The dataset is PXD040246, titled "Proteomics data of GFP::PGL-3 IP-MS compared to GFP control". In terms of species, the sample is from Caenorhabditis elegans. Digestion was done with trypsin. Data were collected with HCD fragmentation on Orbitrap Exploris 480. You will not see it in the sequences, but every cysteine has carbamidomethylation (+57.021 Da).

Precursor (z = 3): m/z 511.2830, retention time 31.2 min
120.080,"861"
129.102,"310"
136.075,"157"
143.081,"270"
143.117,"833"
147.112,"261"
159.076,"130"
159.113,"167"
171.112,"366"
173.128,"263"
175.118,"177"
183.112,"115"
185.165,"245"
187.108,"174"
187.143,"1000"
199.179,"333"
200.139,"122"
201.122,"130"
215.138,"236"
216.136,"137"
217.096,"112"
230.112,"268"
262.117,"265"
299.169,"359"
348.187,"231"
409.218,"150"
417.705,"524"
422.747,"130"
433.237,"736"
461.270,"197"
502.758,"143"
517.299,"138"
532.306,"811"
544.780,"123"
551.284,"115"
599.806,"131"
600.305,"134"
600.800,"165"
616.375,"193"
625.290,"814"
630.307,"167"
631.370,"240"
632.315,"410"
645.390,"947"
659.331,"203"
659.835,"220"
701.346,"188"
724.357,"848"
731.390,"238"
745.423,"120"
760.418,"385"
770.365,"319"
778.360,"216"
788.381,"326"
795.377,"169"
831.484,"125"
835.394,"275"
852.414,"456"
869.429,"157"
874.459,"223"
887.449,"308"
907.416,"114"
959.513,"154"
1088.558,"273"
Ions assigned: y1+ +K 147.11 | y4+ +SAQ 433.24 | y5+ +V 532.31 | y6+ +L 645.39 | y8+ +SV 831.48 | b2+ +SK 216.14 | b6+ 630.31 | b7+ +A 701.35 | b8+ +S 788.38 | b9+ +V 887.45 | y1-H2O+ 129.10 | y12-NH3++ 600.80 | b8-H2O+ 770.37 | b9-H2O+ 869.43 | int(AAS) 230.11
Top hit: SKVDEAASVLVSAQK [99%]
Modified residues: none
Chemical formula: C65H114N18O24
Monoisotopic mass: 1530.8253 Da
Matched intensity: 27%
Bond coverage: 8 of 14
Measured neutral mass: 1530.827 Da
Residues the ladder does not order: S1-K2, V3-A6, S12-Q14